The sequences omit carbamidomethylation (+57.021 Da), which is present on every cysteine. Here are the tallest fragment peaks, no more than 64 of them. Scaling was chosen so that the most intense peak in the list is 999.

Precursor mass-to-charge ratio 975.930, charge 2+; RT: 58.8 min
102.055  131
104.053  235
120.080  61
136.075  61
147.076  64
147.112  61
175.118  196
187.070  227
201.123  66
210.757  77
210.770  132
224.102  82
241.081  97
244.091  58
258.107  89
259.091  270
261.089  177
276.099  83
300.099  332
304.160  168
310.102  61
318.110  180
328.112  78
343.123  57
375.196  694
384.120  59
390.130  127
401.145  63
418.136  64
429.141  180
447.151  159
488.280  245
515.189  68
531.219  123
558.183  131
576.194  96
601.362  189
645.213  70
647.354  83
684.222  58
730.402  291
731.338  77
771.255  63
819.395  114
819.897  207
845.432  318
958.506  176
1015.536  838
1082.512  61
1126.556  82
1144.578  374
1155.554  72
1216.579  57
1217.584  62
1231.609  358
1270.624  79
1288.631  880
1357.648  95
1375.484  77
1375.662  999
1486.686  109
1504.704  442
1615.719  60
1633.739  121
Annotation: y1 +R = 175.118 | y2 +E = 304.160 | y3 +A = 375.196 | y4 +I = 488.280 | y5 +L = 601.362 | y6 +E = 730.402 | y7 +D = 845.432 | y8 +L = 958.506 | y9 +G = 1015.536 | y10 +E = 1144.578 | y11 +S = 1231.609 | y12 +G = 1288.631 | y13 +S = 1375.662 | y14 +E = 1504.704 | y15 +E = 1633.739 | b2 +EG = 187.070 | b3 +M = 318.110 | b4 +E = 447.151 | b5 +E = 576.194 | y12-H2O = 1270.624 | y13-H2O = 1357.648 | y14-H2O = 1486.686 | b3-H2O = 300.099 | b4-H2O = 429.141 | b5-H2O = 558.183 | b6-H2O = 645.213 | a1 = 102.055 | int EE-H2O = 241.081 | int EE = 259.091 | int ME = 261.089 | int MEE = 390.130 | immonium M = 104.053
Interpretation: EGMEESGSEGLDELIAER
Estimated confidence: secure, 99%
Matched intensity: 78% | Backbone bonds with an ion: 16 of 17 | Protein match: Cytosolic non-specific dipeptidase-like isoform X1 (LOC116307316, A0A6P8J1E9) | Position in protein: 165-182 | Measured neutral mass: 1949.845 Da | Termini: one end was not made by the enzyme

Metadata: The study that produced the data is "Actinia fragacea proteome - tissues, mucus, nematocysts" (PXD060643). organism=Actinia fragacea. The sample: extract: SDT buffer protein extract, trypsin digest. Enzyme: trypsin. Instrument and fragmentation method: Q Exactive HF, HCD.